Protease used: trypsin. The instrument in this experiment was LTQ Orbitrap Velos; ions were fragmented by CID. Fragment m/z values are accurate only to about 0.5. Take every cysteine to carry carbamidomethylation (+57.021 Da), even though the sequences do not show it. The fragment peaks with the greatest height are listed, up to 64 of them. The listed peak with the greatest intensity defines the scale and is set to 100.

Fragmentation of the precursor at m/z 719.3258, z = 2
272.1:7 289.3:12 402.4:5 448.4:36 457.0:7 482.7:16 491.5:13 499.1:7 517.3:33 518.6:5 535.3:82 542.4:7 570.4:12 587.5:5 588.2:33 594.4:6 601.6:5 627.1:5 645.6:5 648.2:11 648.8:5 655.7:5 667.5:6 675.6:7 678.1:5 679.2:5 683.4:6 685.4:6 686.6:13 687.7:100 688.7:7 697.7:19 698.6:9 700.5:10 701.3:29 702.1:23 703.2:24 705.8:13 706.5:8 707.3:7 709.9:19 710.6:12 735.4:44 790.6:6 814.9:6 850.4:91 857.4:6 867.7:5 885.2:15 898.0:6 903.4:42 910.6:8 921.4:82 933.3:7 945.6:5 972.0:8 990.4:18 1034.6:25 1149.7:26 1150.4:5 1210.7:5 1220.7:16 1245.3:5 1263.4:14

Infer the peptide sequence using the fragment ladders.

Given a precursor m/z of 719.3258 and a charge of 2+, the neutral mass equals 1436.637 Da.

y ladder as read from the C-terminus, with water plus a proton (19.018) as the base:
y? 448.4: +429.4 = an unassigned stretch
y? 535.3: +86.9 = S
y? 648.2: +112.9 = L/I
y? 735.4: +87.2 = S
y? 850.4: +115.0 = D
y? 921.4: +71.0 = A
y? 1034.6: +113.2 = L/I
y? 1149.7: +115.1 = D
y? 1220.7: +71.0 = A
What is left from the last y ion to MH+: 216.9 = maybe C(+57.02) + G; order not shown

b ions: N-terminus first, starting mass one proton (1.007):
b? 289.3: +288.3 = maybe C(+57.02) + K/Q; order not shown
b? 517.3: +228.0 = maybe D + L/I, or E + V, or M + P, or N + N; order not shown
b? 588.2: +70.9 = A
b? 703.2: +115.0 = D
b? 903.4: +200.2 = maybe A + E, or L/I + S, or T + V; order not shown
b? 990.4: +87.0 = S
b? 1150.4: +160.0 = C(+57.02)
b? 1263.4: +113.0 = L/I
Between the last b ion and the whole peptide (MH+ - H2O): 156.2 = R

These steps get as far as {216.9}ADLADSLSCLR, leaving the gaps open. L is written for L/I.

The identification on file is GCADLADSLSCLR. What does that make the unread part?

216.9 = GC(cam) (calculated 217.052)
Its calculated mass is 1436.639 Da, and the precursor gives 1436.637.

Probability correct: 99%
Ions assigned: 289.3 is b3, 448.4 is y3, 499.1 is b5-H2O, 517.3 is b5, 535.3 is y4, 570.4 is b6-H2O, 588.2 is b6, 648.2 is y5, 685.4 is b7-H2O, 703.2 is b7, 710.6 is parent-H2O(2+), 735.4 is y6, 850.4 is y7, 885.2 is b9-H2O, 903.4 is b9, 921.4 is y8, 990.4 is b10, 1034.6 is y9, 1149.7 is y10, 1150.4 is b11, 1220.7 is y11, 1263.4 is b12